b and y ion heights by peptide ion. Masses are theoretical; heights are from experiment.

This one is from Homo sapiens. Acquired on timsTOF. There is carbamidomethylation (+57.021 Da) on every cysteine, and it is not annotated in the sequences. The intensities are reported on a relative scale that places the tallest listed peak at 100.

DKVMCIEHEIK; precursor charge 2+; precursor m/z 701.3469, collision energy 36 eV
343.198 59 b3
474.238 70 b4
526.298 50 y4
655.341 100 y5
768.425 25 y6
928.456 24 y7
1059.496 62 y8
1158.565 23 y9

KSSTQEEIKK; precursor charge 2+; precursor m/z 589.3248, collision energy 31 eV
216.134 100 b2
774.436 38 y6
790.358 52 b7
875.483 47 y7
903.442 42 b8
962.515 34 y8
1031.537 34 b9
1049.547 60 y9

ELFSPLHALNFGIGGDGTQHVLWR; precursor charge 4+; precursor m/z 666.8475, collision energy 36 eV
243.134 47 b2
355.708 29 y5^2+
361.198 42 y2
474.282 46 y3
498.772 46 y8^2+
556.286 58 y9^2+
573.351 51 y4
584.797 100 y10^2+
613.307 45 y11^2+
669.849 69 y12^2+
698.360 52 y13^2+
710.410 36 y5
838.468 27 y6
920.976 51 y17^2+
989.506 46 y18^2+
996.537 18 y8
1225.607 25 y11

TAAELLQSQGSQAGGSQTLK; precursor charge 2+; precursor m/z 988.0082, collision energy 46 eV
244.129 21 b3
260.197 44 y2
361.245 30 y3
373.172 29 b4
486.256 43 b5
489.303 56 y4
576.335 34 y5
599.340 37 b6
633.357 28 y6
690.378 100 y7
727.398 56 b7
761.415 55 y8
814.430 52 b8
889.474 13 y9
942.489 28 b9
976.506 43 y10
999.511 31 b10
1033.527 43 y11
1086.543 6 b11
1161.586 22 y12
1248.618 47 y13
1285.638 88 b13
1376.676 24 y14
1489.760 6 y15
1602.845 24 y16
1614.772 20 b17

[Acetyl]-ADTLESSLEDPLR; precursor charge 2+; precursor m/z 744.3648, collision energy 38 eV
330.130 100 b3
385.256 94 y3
443.214 39 b4
500.283 82 y4
572.256 89 b5
629.325 92 y5
829.441 45 y7
916.473 68 y8
1045.516 72 y9